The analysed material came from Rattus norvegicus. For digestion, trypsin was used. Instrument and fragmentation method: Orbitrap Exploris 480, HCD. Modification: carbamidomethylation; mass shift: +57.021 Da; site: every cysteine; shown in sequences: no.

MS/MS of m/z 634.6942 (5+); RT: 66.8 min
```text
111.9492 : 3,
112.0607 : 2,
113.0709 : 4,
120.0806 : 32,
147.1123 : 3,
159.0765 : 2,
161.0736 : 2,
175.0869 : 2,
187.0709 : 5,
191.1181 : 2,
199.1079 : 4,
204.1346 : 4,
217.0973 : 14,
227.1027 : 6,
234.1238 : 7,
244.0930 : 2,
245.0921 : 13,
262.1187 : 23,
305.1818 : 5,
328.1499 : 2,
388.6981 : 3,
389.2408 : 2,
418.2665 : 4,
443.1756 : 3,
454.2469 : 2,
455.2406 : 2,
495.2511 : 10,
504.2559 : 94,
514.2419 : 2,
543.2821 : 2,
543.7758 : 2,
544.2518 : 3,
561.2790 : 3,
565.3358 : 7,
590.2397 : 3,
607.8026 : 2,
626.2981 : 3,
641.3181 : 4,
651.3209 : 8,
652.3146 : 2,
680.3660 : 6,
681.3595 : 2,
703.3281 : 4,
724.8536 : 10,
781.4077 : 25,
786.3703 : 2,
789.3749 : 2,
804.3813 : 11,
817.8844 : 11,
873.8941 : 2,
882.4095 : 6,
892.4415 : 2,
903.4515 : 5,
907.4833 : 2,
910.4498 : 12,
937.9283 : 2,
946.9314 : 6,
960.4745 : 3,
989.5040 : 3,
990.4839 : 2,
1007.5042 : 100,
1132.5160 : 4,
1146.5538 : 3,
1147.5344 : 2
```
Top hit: AFVHWYVGEGMEEGEFSEAREDT[Dehydrated]AALEK [toss-up]; alternatively AFVHWYVGEGMEEGEFSEARED[Dehydrated]TAALEK [long shot]; alternatively AFVHWYVGEGMEEGEFSEARE[Dehydrated]DTAALEK [long shot]
These differ only in where the modification sits.
Neutral mass: 3168.435 Da
Interpreted peaks, assuming the first: [(120.0806, "Imm-F"), (147.1123, "y(1)+"), (191.1181, "a(2)+"), (244.0930, "int(GEG)"), (389.2408, "y(3)+"), (455.2406, "b(4)+"), (543.2821, "y(10)++"), (607.8026, "y(11)++"), (641.3181, "b(5)+"), (651.3209, "y(12)++"), (724.8536, "y(13)++"), (786.3703, "b(6)-H2O+"), (789.3749, "y(14)++"), (804.3813, "b(6)+"), (817.8844, "y(15)++"), (873.8941, "y(16)-NH3++"), (882.4095, "y(16)++"), (903.4515, "b(7)+"), (937.9283, "y(17)-H2O++"), (946.9314, "y(17)++"), (960.4745, "b(8)+")]